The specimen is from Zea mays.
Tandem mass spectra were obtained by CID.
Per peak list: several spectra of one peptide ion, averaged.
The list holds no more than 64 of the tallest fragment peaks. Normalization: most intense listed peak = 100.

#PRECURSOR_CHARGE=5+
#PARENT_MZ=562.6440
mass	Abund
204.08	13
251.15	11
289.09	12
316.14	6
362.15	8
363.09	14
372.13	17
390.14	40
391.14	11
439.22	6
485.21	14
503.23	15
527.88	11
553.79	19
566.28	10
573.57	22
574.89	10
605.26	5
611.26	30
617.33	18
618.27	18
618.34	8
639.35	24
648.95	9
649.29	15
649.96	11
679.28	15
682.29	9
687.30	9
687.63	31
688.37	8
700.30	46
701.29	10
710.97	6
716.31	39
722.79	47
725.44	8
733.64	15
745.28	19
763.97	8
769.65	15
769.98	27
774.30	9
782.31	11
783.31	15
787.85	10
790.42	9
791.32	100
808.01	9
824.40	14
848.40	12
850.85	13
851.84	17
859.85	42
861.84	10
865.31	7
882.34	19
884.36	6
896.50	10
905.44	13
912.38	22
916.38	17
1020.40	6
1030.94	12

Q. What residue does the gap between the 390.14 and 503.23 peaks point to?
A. A gap of 113.09 fits leucine or isoleucine (L/I), residue mass 113.08.

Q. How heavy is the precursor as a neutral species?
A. Taking the proton mass 1.00728 off the m/z and then multiplying by 5 gives 2808.184 Da.

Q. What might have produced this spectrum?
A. C(+57.02)AGTLC(+57.02)SDILHHSC(+57.02)ERPDTC(+57.02)TYR
Confidence: 99%

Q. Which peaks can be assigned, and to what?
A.
ion	m/z
y3	439.22
y5	700.30
y7	912.38
y10(2+)	679.28
y11(2+)	722.79
y12(2+)	791.32
y12(3+)	527.88
y13(2+)	859.85
y13(3+)	573.57
y14(2+)	916.38
y14(3+)	611.26
y15(3+)	648.95
y16(3+)	687.30
y17(3+)	716.31
y18(3+)	769.65
b3	289.09
b4	390.14
b5	503.23
b8	865.31
y5-H2O	682.29
y12-H2O(2+)	782.31
y13-H2O(2+)	850.85
b4-H2O	372.13
b5-H2O	485.21
a2	204.08
a4	362.15
int LH	251.15
int SDI	316.14
int C(+57.02)SD	363.09
y15(3+) 13C	649.29
y5 13C	701.29
y18(3+) 13C	769.98

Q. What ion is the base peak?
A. That peak, m/z 791.32, is y12(2+): the last 12 residues (HSCERPDTCTYR), charge 2+.

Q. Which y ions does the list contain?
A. y3, y5, y7, y10, y11, y12, y13, y14, y15, y16, y17 and y18.